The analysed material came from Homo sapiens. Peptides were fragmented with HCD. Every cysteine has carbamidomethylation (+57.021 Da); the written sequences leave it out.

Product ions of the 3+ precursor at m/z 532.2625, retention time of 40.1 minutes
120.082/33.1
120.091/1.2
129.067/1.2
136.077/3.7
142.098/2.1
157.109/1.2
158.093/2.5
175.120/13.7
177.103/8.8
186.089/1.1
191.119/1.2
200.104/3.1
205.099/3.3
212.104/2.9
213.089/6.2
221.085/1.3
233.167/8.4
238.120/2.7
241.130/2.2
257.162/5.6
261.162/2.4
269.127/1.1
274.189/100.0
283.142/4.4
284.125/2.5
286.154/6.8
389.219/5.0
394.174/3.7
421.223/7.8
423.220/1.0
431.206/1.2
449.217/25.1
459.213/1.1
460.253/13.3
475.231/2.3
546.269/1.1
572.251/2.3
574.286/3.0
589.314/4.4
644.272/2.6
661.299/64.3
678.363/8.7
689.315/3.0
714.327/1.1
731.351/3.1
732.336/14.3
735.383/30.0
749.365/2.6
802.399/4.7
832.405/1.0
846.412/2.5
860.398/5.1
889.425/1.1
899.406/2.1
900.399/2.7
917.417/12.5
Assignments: y1 at 175.120, y2 at 274.189, y3 at 389.219, y4 at 460.253, y6 at 678.363, y7 at 735.383, b2 at 286.154, b3 at 449.217, b4 at 546.269, b5 at 661.299, b6 at 732.336, b7 at 860.398, b8 at 917.417, b8++ at 459.213, y1-H2O at 157.109, y1-NH3 at 158.093, y2-NH3 at 257.162, y8-NH3 at 846.412, y8-H2O++ at 423.220, b2-NH3 at 269.127, b3-H2O at 431.206, b5-NH3 at 644.272, b6-H2O at 714.327, b8-H2O at 899.406, b8-NH3 at 900.399, a3 at 421.223, a7 at 832.405, a8 at 889.425, int GF-CO at 177.103, int QG at 186.089, int AQ at 200.104, int GF at 205.099, int PD at 213.089, int PDA at 284.125, imm F at 120.082, imm Y at 136.077
Peptide: REYPDAQGFAADVR
Chance of being right: 0.99
Chemical formula: C69H103N21O23
Calculated monoisotopic mass: 1593.7536 Da
Matched intensity: 87%
Source protein: Bromodomain-containing protein 3 (BRD3, Q15059)
Protein positions: 368-381
Measured neutral mass: 1593.766 Da